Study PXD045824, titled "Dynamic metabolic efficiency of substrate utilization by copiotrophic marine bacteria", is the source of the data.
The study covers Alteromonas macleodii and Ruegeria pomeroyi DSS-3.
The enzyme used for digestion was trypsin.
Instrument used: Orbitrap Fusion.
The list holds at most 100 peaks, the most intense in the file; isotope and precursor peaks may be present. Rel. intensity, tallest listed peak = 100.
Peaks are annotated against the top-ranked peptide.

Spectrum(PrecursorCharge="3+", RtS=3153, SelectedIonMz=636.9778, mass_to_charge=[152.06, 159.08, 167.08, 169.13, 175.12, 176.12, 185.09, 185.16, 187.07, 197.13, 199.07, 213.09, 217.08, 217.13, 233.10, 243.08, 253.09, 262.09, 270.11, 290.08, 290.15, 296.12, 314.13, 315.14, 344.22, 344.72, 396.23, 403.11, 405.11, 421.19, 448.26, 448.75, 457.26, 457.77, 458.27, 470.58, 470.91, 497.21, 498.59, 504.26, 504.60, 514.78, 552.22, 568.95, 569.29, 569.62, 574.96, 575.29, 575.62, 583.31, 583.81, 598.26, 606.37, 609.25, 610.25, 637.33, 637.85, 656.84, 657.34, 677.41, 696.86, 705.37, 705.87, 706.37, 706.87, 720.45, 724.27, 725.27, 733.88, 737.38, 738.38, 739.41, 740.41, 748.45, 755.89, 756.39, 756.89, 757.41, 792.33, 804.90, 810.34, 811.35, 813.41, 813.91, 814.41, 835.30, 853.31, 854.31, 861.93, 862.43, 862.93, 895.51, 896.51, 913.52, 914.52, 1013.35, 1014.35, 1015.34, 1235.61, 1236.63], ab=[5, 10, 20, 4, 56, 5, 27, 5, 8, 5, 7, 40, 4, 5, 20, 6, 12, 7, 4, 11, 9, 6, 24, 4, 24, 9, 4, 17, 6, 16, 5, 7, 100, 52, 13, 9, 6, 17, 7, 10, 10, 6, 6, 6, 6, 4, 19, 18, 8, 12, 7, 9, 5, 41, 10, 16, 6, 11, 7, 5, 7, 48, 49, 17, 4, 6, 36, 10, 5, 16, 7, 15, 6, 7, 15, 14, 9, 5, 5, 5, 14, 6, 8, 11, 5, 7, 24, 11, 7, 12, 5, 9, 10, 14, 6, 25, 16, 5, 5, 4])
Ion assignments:
y1 +R	175.12
y2 +D	290.15
y5++ +LRK	344.22
y7 +PE	913.52
y7++	457.26
y8++ +D	514.78
y9++ +H	583.31
y10++ +F	656.84
y11++ +P	705.37
y12++ +T	755.89
y13++ +D	813.41
y14++ +P	861.93
y14+++	574.96
b2 +AD	187.07
y7-H2O	895.51
y7-H2O++	448.26
y7-NH3++	448.75
a2	159.08
int(PDT-H2O)	296.12
int(PDT)	314.13
int(PFHD)	497.21
int(PELRKD)	739.41
y1 13C	176.12
int(PDT) 13C	315.14
y5++ 13C	344.72
y7++ 13C	457.77
y7++ 13C2	458.27
y14+++ 13C	575.29
y14+++ 13C2	575.62
y9++ 13C	583.81
y10++ 13C	657.34
y11++ 13C	705.87
y11++ 13C2	706.37
y11++ 13C3	706.87
int(PELRKD) 13C	740.41
y12++ 13C	756.39
y12++ 13C2	756.89
y13++ 13C	813.91
y13++ 13C2	814.41
y14++ 13C	862.43
y14++ 13C2	862.93
y7 13C	914.52
Match: ADPDTPFHDPELRKDR (prob. 0.99)
Mods: none
Precursor error: -0.5 ppm
Share of listed intensity explained: 53%
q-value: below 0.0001
Protein match: Rhodanese-like domain protein (SPO2945, Q5LPA3)
Location: 64-79
Organism: Ruegeria pomeroyi
Precursor neutral mass: 1907.912 Da
Residues whose order the peaks leave open: A1-D2, P10-E11, L12-K14